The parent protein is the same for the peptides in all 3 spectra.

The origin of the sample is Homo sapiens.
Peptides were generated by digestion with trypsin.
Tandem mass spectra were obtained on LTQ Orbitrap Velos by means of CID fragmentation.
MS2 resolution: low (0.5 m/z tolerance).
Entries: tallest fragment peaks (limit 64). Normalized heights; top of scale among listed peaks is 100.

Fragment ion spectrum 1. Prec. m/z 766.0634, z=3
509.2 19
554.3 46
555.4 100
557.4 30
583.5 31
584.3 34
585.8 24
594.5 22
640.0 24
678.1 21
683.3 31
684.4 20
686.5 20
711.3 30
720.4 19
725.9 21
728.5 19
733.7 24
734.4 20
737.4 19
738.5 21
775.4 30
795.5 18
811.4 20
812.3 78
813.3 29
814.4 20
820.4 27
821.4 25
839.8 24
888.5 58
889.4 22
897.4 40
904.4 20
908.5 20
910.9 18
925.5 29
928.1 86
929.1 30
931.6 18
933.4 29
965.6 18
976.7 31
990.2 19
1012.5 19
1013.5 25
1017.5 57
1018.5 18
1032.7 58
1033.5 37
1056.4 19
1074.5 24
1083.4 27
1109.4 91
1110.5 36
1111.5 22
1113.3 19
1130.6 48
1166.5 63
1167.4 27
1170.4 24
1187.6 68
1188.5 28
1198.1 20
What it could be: {"LGR(+6.02)DDVLLELGPSIEEDC(+57.02)QK(+4.03)": 0.99}
Matched peaks: 554.3: y4 | 555.4: y9++ | 594.5: b11++ | 683.3: y5 | 686.5: b13++ | 775.4: b7 | 812.3: y6 | 813.3: y6 iso1 | 888.5: b8 | 889.4: b8 iso1 | 1012.5: y8 | 1017.5: b9 | 1018.5: b9 iso1 | 1109.4: y9 | 1110.5: y9 iso1 | 1130.6: b10 | 1166.5: y10 | 1167.4: y10 iso1 | 1187.6: b11 | 1188.5: b11 iso1

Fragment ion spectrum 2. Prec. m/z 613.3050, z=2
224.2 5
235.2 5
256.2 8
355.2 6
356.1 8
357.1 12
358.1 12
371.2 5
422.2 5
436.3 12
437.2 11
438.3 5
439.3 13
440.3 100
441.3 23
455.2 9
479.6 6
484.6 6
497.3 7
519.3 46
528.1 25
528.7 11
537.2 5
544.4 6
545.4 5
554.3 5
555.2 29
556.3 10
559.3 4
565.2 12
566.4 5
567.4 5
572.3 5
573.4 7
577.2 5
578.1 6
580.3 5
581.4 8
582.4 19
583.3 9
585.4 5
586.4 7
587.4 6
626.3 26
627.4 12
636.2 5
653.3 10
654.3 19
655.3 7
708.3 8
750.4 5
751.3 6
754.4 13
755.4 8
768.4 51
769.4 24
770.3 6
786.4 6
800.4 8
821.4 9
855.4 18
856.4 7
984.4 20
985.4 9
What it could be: {"QLETQADPTGR(+10.01)": 0.99}
Matched peaks: 371.2: b3 | 422.2: y4-H2O | 440.3: y4 | 441.3: y4 iso1 | 455.2: b4-NH3 | 537.2: y5-H2O | 555.2: y5 | 556.3: y5 iso1 | 572.3: a5 | 582.4: b5-H2O | 626.3: y6 | 627.4: y6 iso1 | 653.3: b6-H2O | 654.3: b6-NH3 | 655.3: b6-NH3 iso1 | 754.4: y7 | 755.4: y7 iso1 | 768.4: b7-H2O | 786.4: b7 | 855.4: y8 | 856.4: y8 iso1 | 984.4: y9 or b9

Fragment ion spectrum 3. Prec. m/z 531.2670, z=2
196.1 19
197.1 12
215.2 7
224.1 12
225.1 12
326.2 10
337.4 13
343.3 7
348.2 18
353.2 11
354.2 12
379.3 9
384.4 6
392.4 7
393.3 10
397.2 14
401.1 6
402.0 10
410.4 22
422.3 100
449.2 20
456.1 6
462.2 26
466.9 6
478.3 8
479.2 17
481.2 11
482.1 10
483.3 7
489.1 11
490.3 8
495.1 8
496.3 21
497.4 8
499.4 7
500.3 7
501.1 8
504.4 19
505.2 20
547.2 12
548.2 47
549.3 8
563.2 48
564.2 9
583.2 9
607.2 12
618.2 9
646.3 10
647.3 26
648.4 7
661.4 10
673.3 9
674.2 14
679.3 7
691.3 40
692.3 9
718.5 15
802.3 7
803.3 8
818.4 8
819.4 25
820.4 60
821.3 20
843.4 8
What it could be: {"QLEQTNYR(+10.01)": 0.99}
Matched peaks: 224.1: b2-H2O | 225.1: b2-NH3 | 343.3: a3 | 348.2: y2 | 353.2: b3-H2O | 354.2: b3-NH3 | 462.2: y3 | 481.2: b4-H2O | 563.2: y4 | 564.2: y4 iso1 | 583.2: b5-NH3 | 673.3: y5-H2O | 674.2: y5-NH3 | 691.3: y5 | 692.3: y5 iso1 | 802.3: y6-H2O | 803.3: y6-NH3 | 820.4: y6 | 821.3: y6 iso1

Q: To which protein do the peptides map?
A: Myeloid differentiation primary response protein MyD88 (MYD88, Q99836).

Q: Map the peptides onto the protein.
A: QLETQADPTGR (63-73), LGRDDVLLELGPSIEEDCQK (96-115), QLEQTNYR (181-188).

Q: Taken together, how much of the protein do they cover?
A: 39/296 residues (13%).